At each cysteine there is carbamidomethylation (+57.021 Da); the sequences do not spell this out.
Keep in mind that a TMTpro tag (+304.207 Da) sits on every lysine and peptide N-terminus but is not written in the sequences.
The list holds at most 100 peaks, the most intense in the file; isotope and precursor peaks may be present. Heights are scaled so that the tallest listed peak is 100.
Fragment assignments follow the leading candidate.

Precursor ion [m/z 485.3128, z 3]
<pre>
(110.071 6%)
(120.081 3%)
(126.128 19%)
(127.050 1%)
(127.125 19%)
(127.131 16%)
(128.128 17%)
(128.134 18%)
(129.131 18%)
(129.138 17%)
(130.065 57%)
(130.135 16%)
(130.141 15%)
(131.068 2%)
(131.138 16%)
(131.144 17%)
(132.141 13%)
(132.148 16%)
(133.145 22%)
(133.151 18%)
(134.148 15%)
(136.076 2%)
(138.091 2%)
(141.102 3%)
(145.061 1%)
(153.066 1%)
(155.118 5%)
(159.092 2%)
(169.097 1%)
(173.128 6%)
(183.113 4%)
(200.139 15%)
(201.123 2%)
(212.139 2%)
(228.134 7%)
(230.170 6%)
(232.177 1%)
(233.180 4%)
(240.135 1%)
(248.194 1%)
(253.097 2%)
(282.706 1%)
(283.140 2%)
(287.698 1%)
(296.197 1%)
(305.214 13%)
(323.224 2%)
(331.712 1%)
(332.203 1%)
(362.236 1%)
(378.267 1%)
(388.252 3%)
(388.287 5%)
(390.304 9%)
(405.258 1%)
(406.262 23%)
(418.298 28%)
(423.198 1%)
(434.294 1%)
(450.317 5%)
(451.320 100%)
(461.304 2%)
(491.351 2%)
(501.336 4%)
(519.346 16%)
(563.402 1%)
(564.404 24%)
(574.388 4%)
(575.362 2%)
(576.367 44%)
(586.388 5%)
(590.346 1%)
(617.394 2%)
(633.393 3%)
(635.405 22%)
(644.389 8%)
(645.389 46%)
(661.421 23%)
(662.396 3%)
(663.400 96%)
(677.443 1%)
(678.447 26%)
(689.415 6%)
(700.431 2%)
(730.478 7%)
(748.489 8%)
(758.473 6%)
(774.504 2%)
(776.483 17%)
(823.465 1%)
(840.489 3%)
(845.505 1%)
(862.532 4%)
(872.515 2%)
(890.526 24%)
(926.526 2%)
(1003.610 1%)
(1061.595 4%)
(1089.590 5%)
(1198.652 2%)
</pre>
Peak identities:
451.320 → y1+
564.404 → y2+
282.706 → y2++
678.447 → y3+
406.262 → b1+
519.346 → b2+
576.367 → b3+
663.400 → b4+
776.483 → b5+
890.526 → b6+
1003.610 → b7+
434.294 → y1-NH3+
661.421 → y3-NH3+
774.504 → y4-NH3+
501.336 → b2-H2O+
645.389 → b4-H2O+
758.473 → b5-H2O+
872.515 → b6-H2O+
378.267 → a1+
491.351 → a2+
635.405 → a4+
748.489 → a5+
862.532 → a6+
127.050 → int. GS-H2O
145.061 → int. GS
173.128 → int. SI-CO
183.113 → int. SI-H2O
200.139 → int. IN-CO
201.123 → int. SI
228.134 → int. IN
305.214 → intact tag
126.128 → reporter ion
127.125 → reporter ion
127.131 → reporter ion
128.128 → reporter ion
128.134 → reporter ion
129.131 → reporter ion
129.138 → reporter ion
130.135 → reporter ion
130.141 → reporter ion
131.138 → reporter ion
131.144 → reporter ion
132.141 → reporter ion
132.148 → reporter ion
133.145 → reporter ion
133.151 → reporter ion
134.148 → reporter ion
Suggested sequence: TLGSINIK 99%
Modified residues: only the fixed ones | Molecular formula: C53[13C]14H118N12[15N]4O18 | Share of listed intensity explained: 78% | Protein match: Malonyl-CoA-acyl carrier protein transacylase (Mcat, D3ZPF2) | Residues: 281-288 | Measured neutral mass: 1452.917 Da | Order taken from the database: none

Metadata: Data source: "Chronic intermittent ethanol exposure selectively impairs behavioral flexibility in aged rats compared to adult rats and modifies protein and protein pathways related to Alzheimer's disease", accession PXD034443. This one is from Rattus norvegicus. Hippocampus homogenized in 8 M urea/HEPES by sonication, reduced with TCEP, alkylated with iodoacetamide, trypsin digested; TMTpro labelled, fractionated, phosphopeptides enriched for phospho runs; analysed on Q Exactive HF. The protein sample was treated with trypsin for digestion. Instrument | Q Exactive HF.